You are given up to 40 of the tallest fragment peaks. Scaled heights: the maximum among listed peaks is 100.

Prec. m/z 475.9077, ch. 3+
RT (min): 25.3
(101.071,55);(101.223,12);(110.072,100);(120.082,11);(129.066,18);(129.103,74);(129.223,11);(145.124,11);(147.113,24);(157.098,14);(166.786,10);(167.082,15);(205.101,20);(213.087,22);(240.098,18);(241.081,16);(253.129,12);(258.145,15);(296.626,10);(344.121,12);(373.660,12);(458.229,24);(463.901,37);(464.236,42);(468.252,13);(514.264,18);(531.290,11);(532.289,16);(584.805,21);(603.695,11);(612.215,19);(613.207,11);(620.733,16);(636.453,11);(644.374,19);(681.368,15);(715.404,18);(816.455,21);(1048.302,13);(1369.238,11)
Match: QESAGHTALQQQK [confident, 99%]
Mods: none
Chemical formula: C58H96N20O22
Theoretical neutral mass: 1424.7008 Da
Bond coverage: 6 of 12
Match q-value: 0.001
Measured neutral mass: 1424.701 Da
Residues the ladder does not order: Q1-E2, S3-H6
Fragment ions:
(101.071,55) [a1];(101.223,12) [unknown];(110.072,100) [imm H];(120.082,11) [unknown];(129.066,18) [AG internal];(129.103,74) [y1-H2O];(129.223,11) [unknown];(145.124,11) [unknown];(147.113,24) [y1];(157.098,14) [unknown];(166.786,10) [unknown];(167.082,15) [unknown];(205.101,20) [unknown];(213.087,22) [unknown];(240.098,18) [b2-H2O];(241.081,16) [b2-NH3];(253.129,12) [unknown];(258.145,15) [y2-NH3];(296.626,10) [b6-H2O++];(344.121,12) [unknown];(373.660,12) [unknown];(458.229,24) [unknown];(463.901,37) [unknown];(464.236,42) [unknown];(468.252,13) [y8-H2O++];(514.264,18) [y4-NH3];(531.290,11) [y4];(532.289,16) [y10-H2O++];(584.805,21) [y11++];(603.695,11) [unknown];(612.215,19) [unknown];(613.207,11) [unknown];(620.733,16) [unknown];(636.453,11) [unknown];(644.374,19) [y5];(681.368,15) [unknown];(715.404,18) [y6];(816.455,21) [y7];(1048.302,13) [unknown];(1369.238,11) [unknown]

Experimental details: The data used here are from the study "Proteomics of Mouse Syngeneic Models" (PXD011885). Organism of origin: Mus musculus. Experimental condition: strain: F9; tumor type: teratocarcinoma; extract: membrane-enriched fraction. The digesting enzyme was trypsin. Acquired on Q Exactive with HCD.